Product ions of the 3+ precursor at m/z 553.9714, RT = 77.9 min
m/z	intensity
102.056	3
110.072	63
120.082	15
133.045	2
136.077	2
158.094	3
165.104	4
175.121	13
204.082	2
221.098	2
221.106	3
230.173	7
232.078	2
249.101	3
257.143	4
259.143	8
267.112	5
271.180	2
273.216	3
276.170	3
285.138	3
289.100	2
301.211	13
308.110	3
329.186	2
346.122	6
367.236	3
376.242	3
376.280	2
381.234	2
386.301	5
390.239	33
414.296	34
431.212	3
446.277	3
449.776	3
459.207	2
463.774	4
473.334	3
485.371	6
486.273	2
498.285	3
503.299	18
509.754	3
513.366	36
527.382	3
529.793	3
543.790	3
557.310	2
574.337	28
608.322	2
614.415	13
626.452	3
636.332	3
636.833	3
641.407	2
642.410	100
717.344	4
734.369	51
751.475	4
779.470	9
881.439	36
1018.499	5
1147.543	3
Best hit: [+229.1629]-ALVEHFC[+57.0215]AGGITR
Reliability: 99%
Not ruled out: none found
Mods: a TMT 6/10/11-plex tag on the N-terminus and carbamidomethylation on C7
Elemental formula: C70[13C]4H119N20[15N]O20S
Theoretical neutral mass: 1658.8766 Da
Share of listed intensity explained: 92%
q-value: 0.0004
Peptide ends: one end was not made by the enzyme
Interpreted peaks:
  102.056 immonium E
  110.072 immonium H
  120.082 immonium F
  133.045 immonium C(cam)
  158.094 y1-NH3
  175.121 y1
  204.082 internal-C[+57.0215]A-CO
  230.173 whole tag
  232.078 internal-C[+57.0215]A
  249.101 internal-EH-H2O
  257.143 internal-HF-CO
  259.143 y2-NH3
  267.112 internal-EH
  273.216 a1
  276.170 y2
  285.138 internal-HF
  289.100 internal-C[+57.0215]AG
  301.211 b1
  308.110 internal-FC[+57.0215]
  329.186 internal-GGIT
  346.122 internal-C[+57.0215]AGG
  381.234 b5-H2O++
  386.301 a2
  390.239 b5++
  414.296 b2
  446.277 y4
  463.774 b6++
  485.371 a3
  486.273 y5-NH3
  503.299 y5
  509.754 y9++
  513.366 b3
  543.790 b7++
  557.310 y6-NH3
  574.337 y6
  614.415 a4
  636.332 b10++
  636.833 b10++ 13C
  642.410 b4
  717.344 y7-NH3
  734.369 y7
  751.475 a5
  779.470 b5
  881.439 y8
  1018.499 y9
  1147.543 y10

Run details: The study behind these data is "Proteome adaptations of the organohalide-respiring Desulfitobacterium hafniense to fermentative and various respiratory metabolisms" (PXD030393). Taxonomy: Desulfitobacterium hafniense DCB-2. The sample: strain: DCB-2; material: cells; extract: OFF-Gel peptide fraction; fraction: 09. Digestion of the proteins employed trypsin. The spectra come from Orbitrap Fusion Lumos, and fragmentation was by HCD.